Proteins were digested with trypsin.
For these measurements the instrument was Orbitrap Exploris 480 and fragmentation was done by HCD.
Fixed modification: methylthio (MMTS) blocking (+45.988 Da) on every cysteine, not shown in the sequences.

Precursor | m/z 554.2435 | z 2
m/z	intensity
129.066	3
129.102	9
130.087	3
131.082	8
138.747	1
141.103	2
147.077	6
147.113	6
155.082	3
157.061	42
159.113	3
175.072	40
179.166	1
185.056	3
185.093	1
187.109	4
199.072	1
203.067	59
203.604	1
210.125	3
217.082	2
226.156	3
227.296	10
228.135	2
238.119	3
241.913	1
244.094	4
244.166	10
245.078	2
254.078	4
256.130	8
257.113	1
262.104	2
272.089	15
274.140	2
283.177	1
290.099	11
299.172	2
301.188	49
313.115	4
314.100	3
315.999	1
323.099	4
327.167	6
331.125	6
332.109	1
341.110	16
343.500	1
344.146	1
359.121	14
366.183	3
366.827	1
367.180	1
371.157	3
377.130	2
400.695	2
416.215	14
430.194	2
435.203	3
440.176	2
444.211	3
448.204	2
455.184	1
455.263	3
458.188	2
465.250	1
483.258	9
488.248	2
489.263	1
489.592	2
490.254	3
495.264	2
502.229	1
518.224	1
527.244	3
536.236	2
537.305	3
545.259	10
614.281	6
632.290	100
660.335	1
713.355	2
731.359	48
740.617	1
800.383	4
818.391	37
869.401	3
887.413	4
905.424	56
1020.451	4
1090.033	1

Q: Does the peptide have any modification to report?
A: No, nothing to report.

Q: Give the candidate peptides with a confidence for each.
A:
1. SDSSVSEDGPK [0.99]

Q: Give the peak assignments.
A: y6 (632.290), b2 (203.067), y9 (905.424), y3 (301.188), y7 (731.359), a2 (175.072), y8 (818.391), b3-H2O (272.089), b4-H2O (359.121), y4 (416.215), b3 (290.099), y2 (244.166), y5 (545.259), y1-H2O (129.102), internal-SSV-H2O (256.130), y1 (147.113), y6-H2O (614.281), y8-H2O (800.383), y9-H2O (887.413), internal-SV (187.109), y10 (1020.451), internal-SV-CO (159.113), y5-H2O (527.244), y1-NH3 (130.087), y2-H2O (226.156), b2-H2O (185.056), internal-GP (155.082), internal-SED-H2O (314.100), y7++ (366.183), y9-H2O++ (444.211), y8-H2O++ (400.695), b5-H2O (458.188), internal-SE (217.082), b4 (377.130), y7-H2O (713.355), internal-ED (245.078), a3 (262.104), internal-SSV (274.140), y3-H2O (283.177), internal-SE-H2O (199.072), internal-SED (332.109)

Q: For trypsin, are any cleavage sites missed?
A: None present.

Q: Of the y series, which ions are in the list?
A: y1, y2, y3, y4, y5, y6, y7, y8, y9 and y10.